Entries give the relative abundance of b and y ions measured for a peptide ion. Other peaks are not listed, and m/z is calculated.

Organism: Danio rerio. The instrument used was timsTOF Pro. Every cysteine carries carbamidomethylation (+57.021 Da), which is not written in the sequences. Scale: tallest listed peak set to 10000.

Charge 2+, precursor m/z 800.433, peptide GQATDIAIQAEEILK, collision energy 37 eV
1014.583[10000] "y9";
358.172[4854] "b4";
257.124[4043] "b3";
473.199[4043] "b5";
260.197[3604] "y2";
1242.694[3530] "y11";
702.403[3162] "y6";
1098.543[3162] "b11";
502.324[3088] "y4";
830.462[2720] "y7";
657.320[2427] "b7";
770.404[2354] "b8";
943.546[2133] "y8";
373.281[1691] "y3";
631.366[1471] "y5";
1127.667[1323] "y10";
1414.779[956] "y13";
1227.585[883] "b12";
586.283[809] "b6";
898.463[662] "b9";
969.500[662] "b10"

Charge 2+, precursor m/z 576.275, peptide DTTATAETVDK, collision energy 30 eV
763.383[10000] "y7";
591.298[6567] "y5";
834.420[6118] "y8";
318.130[5674] "b3";
690.294[3657] "b7";
361.208[3208] "y3";
462.256[3059] "y4";
262.140[2986] "y2";
890.410[2686] "b9";
662.336[1567] "y6";
561.251[1493] "b6";
935.468[1493] "y9";
490.214[671] "b5"

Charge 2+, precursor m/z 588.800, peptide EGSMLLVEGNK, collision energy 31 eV
659.372[10000] "y6";
447.220[5811] "y4";
546.288[5552] "y5";
772.456[3979] "y7";
274.103[1859] "b3";
318.177[1754] "y3";
631.312[1624] "b6";
903.497[1361] "y8";
405.144[1021] "b4";
1047.550[890] "y10";
518.228[314] "b5";
990.529[236] "y9"

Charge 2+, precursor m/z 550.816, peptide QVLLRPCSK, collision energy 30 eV
873.497[10000] "y7";
647.329[5161] "y5";
491.228[4253] "y4";
760.413[3901] "y6";
228.134[1583] "b2";
454.302[1407] "b4";
341.218[1320] "b3";
610.404[939] "b5";
394.175[762] "y3";
972.566[733] "y8";
954.519[704] "b8";
707.456[528] "b6";
234.145[323] "y2";
867.487[293] "b7"

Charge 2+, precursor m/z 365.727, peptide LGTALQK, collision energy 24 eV
617.362[10000] "y6";
560.340[3213] "y5";
343.198[3108] "b4";
388.255[2900] "y3";
272.160[2590] "b3";
584.340[2073] "b6";
275.171[1814] "y2";
456.282[1295] "b5";
459.293[622] "y4"